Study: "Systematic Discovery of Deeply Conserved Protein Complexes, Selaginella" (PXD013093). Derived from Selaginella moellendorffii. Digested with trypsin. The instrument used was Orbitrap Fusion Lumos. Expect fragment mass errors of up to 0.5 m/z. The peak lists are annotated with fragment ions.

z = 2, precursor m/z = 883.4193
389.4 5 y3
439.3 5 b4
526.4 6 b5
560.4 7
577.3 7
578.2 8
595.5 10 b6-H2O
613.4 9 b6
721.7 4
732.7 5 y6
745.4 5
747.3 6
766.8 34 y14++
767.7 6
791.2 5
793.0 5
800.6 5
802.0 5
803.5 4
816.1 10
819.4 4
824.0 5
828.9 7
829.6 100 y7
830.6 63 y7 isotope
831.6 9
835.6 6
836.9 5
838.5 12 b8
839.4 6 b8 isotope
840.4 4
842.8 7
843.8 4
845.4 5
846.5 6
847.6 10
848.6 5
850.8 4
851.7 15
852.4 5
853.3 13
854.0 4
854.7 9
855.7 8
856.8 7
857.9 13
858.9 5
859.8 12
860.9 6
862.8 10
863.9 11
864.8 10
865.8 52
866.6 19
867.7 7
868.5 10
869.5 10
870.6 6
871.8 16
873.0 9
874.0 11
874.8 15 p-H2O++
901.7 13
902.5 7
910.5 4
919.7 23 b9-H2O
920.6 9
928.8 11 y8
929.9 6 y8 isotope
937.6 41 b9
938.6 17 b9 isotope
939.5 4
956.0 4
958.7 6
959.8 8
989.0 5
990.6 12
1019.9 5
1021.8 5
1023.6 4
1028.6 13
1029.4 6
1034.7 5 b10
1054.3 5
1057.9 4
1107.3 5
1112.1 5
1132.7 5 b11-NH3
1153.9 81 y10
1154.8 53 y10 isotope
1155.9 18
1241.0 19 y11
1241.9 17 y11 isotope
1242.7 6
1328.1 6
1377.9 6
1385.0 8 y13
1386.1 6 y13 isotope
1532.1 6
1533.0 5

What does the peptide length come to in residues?
Residues: 16.

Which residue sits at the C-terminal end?
Lysine (K).

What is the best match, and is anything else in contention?
SM(+15.99)FGSSPQVPDEVLEK, high